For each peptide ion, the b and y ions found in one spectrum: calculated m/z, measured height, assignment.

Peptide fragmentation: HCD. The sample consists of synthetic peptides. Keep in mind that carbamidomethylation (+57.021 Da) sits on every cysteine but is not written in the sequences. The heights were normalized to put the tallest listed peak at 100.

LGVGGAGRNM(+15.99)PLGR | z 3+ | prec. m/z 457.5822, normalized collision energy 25
171.113 8 b2
270.181 4 b3
442.277 2 y4
458.743 4 y8^2+
494.261 3 y9^2+
522.772 20 y10^2+
551.283 100 y11^2+
600.817 21 y12^2+
629.328 59 y13^2+

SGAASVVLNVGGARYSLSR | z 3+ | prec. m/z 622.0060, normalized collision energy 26
145.061 7 b2
216.098 22 b3
287.135 10 b4
374.167 5 b5
473.235 4 b6
483.759 4 y9^2+
533.294 2 y10^2+
572.304 2 b7
590.315 18 y11^2+
646.857 42 y12^2+
696.391 100 y13^2+
745.926 46 y14^2+
789.442 84 y15^2+
824.960 34 y16^2+
860.479 5 y17^2+
888.989 1 y18^2+

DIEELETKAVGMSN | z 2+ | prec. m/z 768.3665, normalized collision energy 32
133.061 99 y1
220.093 100 y2
229.118 85 b2
351.133 7 y3
358.161 50 b3
408.155 10 y4
487.203 47 b4
507.223 7 y5
600.288 17 b5
706.355 12 y7
729.330 8 b6
807.403 30 y8
936.445 28 y9
1029.510 23 b9
1049.530 18 y10
1128.578 16 b10
1178.572 11 y11
1185.600 7 b11